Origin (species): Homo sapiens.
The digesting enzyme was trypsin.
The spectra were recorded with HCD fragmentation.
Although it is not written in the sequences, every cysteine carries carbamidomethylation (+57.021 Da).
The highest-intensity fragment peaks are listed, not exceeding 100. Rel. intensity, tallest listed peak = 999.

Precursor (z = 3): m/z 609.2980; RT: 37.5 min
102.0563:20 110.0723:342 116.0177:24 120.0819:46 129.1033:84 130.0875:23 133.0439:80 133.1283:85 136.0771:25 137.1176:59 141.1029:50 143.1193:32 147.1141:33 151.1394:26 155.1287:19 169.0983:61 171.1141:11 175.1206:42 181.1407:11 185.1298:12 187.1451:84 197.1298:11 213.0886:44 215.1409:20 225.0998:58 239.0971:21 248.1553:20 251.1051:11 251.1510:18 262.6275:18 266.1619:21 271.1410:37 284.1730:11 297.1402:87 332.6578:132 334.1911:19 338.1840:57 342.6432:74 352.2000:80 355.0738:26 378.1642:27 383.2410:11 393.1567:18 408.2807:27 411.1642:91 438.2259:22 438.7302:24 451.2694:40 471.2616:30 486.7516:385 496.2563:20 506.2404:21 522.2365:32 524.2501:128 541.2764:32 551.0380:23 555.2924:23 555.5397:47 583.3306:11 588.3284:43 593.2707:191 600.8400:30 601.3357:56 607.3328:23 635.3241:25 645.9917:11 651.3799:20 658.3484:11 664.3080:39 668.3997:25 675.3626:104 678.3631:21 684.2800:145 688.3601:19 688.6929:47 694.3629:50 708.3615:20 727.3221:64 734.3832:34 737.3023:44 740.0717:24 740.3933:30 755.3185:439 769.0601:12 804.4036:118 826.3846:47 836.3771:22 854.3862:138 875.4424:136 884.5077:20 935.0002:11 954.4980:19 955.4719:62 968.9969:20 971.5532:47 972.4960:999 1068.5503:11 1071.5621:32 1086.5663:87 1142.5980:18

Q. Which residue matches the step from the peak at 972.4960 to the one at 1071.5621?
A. Observed difference: 99.0661. Matching residue: valine (V). Residue mass: 99.0684.

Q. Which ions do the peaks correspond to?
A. y1 +R (175.1206); y2 +Y (338.1840); y3 +I (451.2694); y4 +H (588.3284); y5 +S (675.3626); y6 +E (804.4036); y7 +A (875.4424); y7^2 (438.2259); y8 +P (972.4960); y8^2 (486.7516); y9 +V (1071.5621); y10 +A (1142.5980); y12^2 +IC (708.3615); b2 +HS (225.0998); b4 +AD (411.1642); b5 +I (524.2501); b5^2 (262.6275); b6 +C (684.2800); b6^2 (342.6432); b7 +A (755.3185); b7^2 (378.1642); b8 +V (854.3862); b15^2 (826.3846); y8-NH3 (955.4719); b4-H2O (393.1567); b5-H2O (506.2404); b7-H2O (737.3023); b8-H2O (836.3771); a5 (496.2563); a7 (727.3221); internal PA-CO (141.1029); internal AV-CO (143.1193); internal PA (169.0983); internal AV (171.1141); internal VP (197.1298); internal HI (251.1510); internal PAESH (522.2365); imm E (102.0563); imm H (110.0723); imm C(cam) (133.0439); imm Y (136.0771); y7^2 M+1 (438.7302)

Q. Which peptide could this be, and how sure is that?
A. {"HSADICAVPAESHIYR": "99%"}

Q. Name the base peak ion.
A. m/z 972.4960: y8, the last 8 residues (PAESHIYR), charge 1+.